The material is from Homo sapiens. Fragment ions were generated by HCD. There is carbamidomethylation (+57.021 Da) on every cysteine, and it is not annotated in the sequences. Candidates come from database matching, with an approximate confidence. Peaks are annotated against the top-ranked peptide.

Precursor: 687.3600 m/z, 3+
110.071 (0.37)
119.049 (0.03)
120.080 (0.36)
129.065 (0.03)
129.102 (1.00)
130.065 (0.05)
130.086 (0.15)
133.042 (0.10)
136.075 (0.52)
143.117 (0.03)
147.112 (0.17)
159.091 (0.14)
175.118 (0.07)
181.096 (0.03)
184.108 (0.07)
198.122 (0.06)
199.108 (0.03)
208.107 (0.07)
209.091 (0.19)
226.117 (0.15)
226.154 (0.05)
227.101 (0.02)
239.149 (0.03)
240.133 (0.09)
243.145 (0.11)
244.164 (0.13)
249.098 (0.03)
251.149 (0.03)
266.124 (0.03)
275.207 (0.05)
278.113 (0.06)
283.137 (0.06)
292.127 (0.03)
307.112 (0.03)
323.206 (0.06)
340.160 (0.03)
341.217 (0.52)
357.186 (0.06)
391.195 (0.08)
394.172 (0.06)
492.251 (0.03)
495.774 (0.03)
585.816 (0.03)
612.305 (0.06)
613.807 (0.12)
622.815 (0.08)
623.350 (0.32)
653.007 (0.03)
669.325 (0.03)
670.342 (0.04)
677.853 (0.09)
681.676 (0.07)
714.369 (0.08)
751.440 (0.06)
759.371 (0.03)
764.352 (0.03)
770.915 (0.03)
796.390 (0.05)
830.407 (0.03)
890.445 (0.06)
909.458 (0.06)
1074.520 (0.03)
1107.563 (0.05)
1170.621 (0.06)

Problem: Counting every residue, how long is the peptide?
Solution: The peptide has 17 residues.

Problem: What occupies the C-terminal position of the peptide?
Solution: Lysine (K)

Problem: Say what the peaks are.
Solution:
y1 +K: 147.11
y2 +P: 244.16
y3 +P: 341.22
y6 +PGQ: 623.35
y7 +K: 751.44
y10 +YQQ: 1170.62
y10²⁺: 585.82
y12²⁺ +AW: 714.37
y13²⁺ +L: 770.92
y15²⁺ +NY: 909.46
b2 +NK: 243.15
b3 +N: 357.19
b7: 890.45
b13²⁺: 796.39
y1-H2O: 129.10
y1-NH3: 130.09
y2-H2O: 226.15
y3-H2O: 323.21
y9-NH3²⁺: 495.77
y11-NH3²⁺: 670.34
b2-NH3: 226.12
b3-NH3: 340.16
b12-NH3²⁺: 759.37
precursor-NH3³⁺: 681.68
internal NY: 278.11
internal PGQ: 283.14
internal YQ: 292.13
internal NYL: 391.20
imm(Y): 136.08
imm(W): 159.09

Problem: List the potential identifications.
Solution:
- NKNYLAWYQQKPGQPPK [confident]